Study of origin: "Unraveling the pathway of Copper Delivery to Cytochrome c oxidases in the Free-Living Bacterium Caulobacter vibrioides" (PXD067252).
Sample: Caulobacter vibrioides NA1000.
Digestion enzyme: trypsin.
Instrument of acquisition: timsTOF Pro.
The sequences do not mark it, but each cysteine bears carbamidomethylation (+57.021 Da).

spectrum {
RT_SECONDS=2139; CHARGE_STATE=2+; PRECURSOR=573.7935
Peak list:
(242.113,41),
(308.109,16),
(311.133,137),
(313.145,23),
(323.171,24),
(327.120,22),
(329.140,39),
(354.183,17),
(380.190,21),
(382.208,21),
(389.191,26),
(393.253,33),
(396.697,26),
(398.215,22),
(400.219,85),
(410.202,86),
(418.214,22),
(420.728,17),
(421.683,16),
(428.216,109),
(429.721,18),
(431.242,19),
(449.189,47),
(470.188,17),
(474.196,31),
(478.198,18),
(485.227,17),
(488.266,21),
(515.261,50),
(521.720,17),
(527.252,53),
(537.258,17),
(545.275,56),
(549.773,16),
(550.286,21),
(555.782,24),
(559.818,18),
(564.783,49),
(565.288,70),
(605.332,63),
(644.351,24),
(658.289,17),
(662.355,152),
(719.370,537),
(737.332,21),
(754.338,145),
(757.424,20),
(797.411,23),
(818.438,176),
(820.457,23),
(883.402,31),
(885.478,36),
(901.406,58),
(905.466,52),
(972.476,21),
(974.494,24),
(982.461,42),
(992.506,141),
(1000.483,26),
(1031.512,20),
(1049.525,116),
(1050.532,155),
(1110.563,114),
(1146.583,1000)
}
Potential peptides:
1) PGSSVGGPDFVK (confidence 99%)
Formula: C51H79N13O17; Calculated mass: 1145.5717 Da; Mass error: +0.7 ppm; Intensity explained: 75%; Backbone bonds with an ion: 10 of 11; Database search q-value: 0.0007; Protein match: 4-hydroxy-2-oxoglutarate aldolase/2-dehydro-3-deoxyphosphogluconate aldolase (CCNA_01562, A0A0H3C6Y5); Location: 140-151; Taxon: Caulobacter vibrioides; Precursor neutral mass: 1145.572 Da; Order not shown by the fragments: P8-D9
Identified fragments:
242.113,b3
311.133,b4-18
323.171,y6-17^2
329.140,b4
393.253,y3
400.219,a5
410.202,b5-18
428.216,b5
485.227,b6
564.783,precursor-18^2
565.288,precursor-17^2
605.332,y5
644.351,y6-18
662.355,y6
719.370,y7
754.338,b9
818.438,y8
883.402,b10-18
901.406,b10
905.466,y9
972.476,a11
974.494,y10-18
982.461,b11-18
992.506,y10
1000.483,b11
1031.512,y11-18
1049.525,y11
1146.583,precursor